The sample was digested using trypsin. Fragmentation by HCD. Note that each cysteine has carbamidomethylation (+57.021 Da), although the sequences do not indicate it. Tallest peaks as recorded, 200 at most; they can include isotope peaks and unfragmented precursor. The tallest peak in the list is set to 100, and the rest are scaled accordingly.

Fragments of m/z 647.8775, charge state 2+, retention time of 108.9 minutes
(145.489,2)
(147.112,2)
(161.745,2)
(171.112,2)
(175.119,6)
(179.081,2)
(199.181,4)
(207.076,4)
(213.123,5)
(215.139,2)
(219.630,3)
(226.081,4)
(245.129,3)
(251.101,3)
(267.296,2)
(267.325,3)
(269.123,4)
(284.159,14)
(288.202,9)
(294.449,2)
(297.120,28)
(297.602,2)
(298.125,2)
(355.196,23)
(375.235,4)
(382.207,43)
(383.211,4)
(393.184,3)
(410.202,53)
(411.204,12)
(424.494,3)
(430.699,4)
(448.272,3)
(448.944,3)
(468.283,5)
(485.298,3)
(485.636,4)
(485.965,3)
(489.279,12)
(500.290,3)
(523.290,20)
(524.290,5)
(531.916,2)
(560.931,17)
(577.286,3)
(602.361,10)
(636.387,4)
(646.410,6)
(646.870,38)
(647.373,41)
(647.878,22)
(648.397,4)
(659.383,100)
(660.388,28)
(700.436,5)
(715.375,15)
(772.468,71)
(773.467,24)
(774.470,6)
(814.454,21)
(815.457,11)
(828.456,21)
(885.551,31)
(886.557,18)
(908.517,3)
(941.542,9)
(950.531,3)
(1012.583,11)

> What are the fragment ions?
175.119 [y1+] | 288.202 [y2+] | 375.235 [y3+] | 489.279 [y4+] | 602.361 [y5+] | 659.383 [y6+] | 772.468 [y7+] | 885.551 [y8+] | 226.081 [b2+] | 297.120 [b3+] | 410.202 [b4+] | 523.290 [b5+] | 269.123 [a3+] | 382.207 [a4+] | 647.878 [prec++] | 171.112 [LG internal] | 298.125 [b3+ isotope] | 383.211 [a4+ isotope] | 411.204 [b4+ isotope] | 524.290 [b5+ isotope] | 660.388 [y6+ isotope] | 773.467 [y7+ isotope] | 774.470 [y7+ 2nd isotope] | 886.557 [y8+ isotope]

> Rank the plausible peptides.
(-17.03)-QNALLLGLNSIR
Certainty: confident, 99%

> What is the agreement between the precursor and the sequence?
The mass error is 0.0 ppm, as the calculated m/z is 647.8775.